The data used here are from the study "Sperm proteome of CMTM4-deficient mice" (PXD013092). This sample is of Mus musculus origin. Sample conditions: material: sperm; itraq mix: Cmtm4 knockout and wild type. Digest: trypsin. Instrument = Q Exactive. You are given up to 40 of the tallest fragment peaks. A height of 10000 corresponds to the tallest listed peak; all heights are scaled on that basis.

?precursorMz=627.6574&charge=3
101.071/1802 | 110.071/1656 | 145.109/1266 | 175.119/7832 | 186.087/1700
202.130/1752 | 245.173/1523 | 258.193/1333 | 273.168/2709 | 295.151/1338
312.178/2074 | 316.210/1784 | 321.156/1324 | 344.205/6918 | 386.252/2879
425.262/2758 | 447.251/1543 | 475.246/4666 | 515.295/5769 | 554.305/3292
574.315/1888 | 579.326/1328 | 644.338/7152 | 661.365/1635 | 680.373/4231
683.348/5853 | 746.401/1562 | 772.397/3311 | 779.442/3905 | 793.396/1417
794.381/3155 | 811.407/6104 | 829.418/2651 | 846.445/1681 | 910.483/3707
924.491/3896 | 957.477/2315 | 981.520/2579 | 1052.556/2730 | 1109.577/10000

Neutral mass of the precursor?
Using (m/z − 1.00728) × 3, the mass is 1879.950 Da.

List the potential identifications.
(itraq4)-LQEEQGQLQEELHR
Probability correct: 99%

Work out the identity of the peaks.
| m/z | ion |
|---|---|
| 101.071 | imm(Q) |
| 110.071 | imm(H) |
| 145.109 | cleaved tag |
| 175.119 | y1 |
| 186.087 | int. QG |
| 258.193 | b1 |
| 295.151 | y2-NH3 |
| 312.178 | y2 |
| 386.252 | b2 |
| 425.262 | y3 |
| 515.295 | b3 |
| 554.305 | y4 |
| 644.338 | b4 |
| 683.348 | y5 |
| 772.397 | b5 |
| 793.396 | y6-H2O |
| 794.381 | y6-NH3 |
| 811.407 | y6 |
| 829.418 | b6 |
| 924.491 | y7 |
| 957.477 | b7 |
| 1052.556 | y8 |
| 1109.577 | y9 |

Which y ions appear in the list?
y1, y2, y3, y4, y5, y6, y7, y8 and y9.

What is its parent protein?
Coiled-coil domain-containing protein 136 (Ccdc136, Q3TVA9), residues 572 to 585.

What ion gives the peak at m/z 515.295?
Peak at m/z 515.295, assigned b3: the first 3 residues (LQE), charge 1+.

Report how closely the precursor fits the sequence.
Since the calculated m/z is 627.6576, the error works out to -0.3 ppm.